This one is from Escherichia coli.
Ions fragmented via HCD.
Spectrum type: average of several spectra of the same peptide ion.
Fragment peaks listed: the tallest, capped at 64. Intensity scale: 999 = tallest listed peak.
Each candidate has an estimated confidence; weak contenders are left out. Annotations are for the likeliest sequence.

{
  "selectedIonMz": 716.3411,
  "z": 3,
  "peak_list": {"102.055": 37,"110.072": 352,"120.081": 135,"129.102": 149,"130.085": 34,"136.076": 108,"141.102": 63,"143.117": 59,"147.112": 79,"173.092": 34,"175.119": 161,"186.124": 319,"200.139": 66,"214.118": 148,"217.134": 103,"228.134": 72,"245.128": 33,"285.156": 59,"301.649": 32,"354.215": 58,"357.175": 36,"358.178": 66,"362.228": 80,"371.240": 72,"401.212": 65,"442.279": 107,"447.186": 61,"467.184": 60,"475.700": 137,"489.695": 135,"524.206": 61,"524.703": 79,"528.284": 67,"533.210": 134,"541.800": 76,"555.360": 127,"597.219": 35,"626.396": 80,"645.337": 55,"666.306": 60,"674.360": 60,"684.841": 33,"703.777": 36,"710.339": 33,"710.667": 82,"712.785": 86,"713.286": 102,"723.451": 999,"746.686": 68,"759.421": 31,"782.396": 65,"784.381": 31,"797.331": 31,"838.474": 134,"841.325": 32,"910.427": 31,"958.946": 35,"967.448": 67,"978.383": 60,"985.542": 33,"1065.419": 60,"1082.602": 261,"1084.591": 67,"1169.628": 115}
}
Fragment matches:
  175.119 y1 +R
  371.240 y3 +PV
  186.124 y3^2
  442.279 y4 +A
  555.360 y5 +I
  626.396 y6 +A
  723.451 y7 +P
  362.228 y7^2
  838.474 y8 +D
  985.542 y9 +F
  1082.602 y10 +P
  541.800 y10^2
  1169.628 y11 +S
  967.448 y17^2
  214.118 b2 +NV
  841.325 b7
  978.383 b8 +H
  489.695 b8^2
  1065.419 b9 +S
  533.210 b9^2
  712.785 b12^2 +PFD
  354.215 y3-NH3
  645.337 y12-NH3^2
  958.946 y17-NH3^2
  524.206 b9-H2O^2
  524.703 b9-NH3^2
  703.777 b12-H2O^2
  710.339 precursor-H2O^3
  710.667 precursor-NH3^3
  217.134 internal-PF-CO
  245.128 internal-PF
  447.186 internal-SPFD
  110.072 immonium H
  120.081 immonium F
  713.286 b12^2+i
Peptide: NVDHC[+57.0215]NTHSPFDPAIAPVR
Estimated confidence: very high
Calculated monoisotopic mass: 2146.0014 Da; Intensity explained: 72%; Bonds covered: 12 of 18; Order not fixed by the main ion series: N1-V2, D3-T7, P17-V18